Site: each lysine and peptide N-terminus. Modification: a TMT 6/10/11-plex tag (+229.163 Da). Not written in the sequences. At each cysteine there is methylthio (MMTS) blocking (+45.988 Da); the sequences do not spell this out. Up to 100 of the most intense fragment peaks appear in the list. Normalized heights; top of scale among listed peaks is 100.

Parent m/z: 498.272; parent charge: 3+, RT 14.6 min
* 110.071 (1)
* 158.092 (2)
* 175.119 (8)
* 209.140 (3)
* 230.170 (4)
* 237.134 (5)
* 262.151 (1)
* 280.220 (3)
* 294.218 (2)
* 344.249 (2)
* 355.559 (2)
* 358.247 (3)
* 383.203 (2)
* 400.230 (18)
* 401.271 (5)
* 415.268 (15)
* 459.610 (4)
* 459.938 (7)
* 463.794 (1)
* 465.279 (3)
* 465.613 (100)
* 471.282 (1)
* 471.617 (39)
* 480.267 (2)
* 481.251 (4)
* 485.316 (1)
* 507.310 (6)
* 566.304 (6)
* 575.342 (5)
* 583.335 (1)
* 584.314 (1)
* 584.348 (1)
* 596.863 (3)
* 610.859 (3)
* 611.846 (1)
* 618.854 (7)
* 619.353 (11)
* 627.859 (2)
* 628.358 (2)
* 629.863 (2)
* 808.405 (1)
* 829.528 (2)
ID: KQNPS(ph)PGAR
Match confidence: very high, 99%
Modified residues: phosphorylation on S5
Explained intensity: 59%
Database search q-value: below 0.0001
Protein: Junctophilin-1 (Jph1, Q9ET80)
Position in protein: 486-494
Protein's organism: Mus musculus
Order not fixed by the main ion series: P6-A8
Identified fragments: y1-NH3 (158.09) | y1 (175.12) | intact tag (230.17) | b1²⁺ (294.22) | b2²⁺ (358.25) | y4-NH3 (383.20) | y4 (400.23) | b3²⁺ (415.27) | b4²⁺ (463.79) | parent-H3PO4³⁺ (465.61) | y6-H3PO4 (566.30) | b7-H3PO4²⁺ (575.34) | b8-H3PO4²⁺ (610.86) | y8-H3PO4 (808.41) | b3 (829.53)

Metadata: The sample analysed here came from Mus musculus. Digestion protease: trypsin. For these measurements the instrument was Orbitrap Fusion Lumos.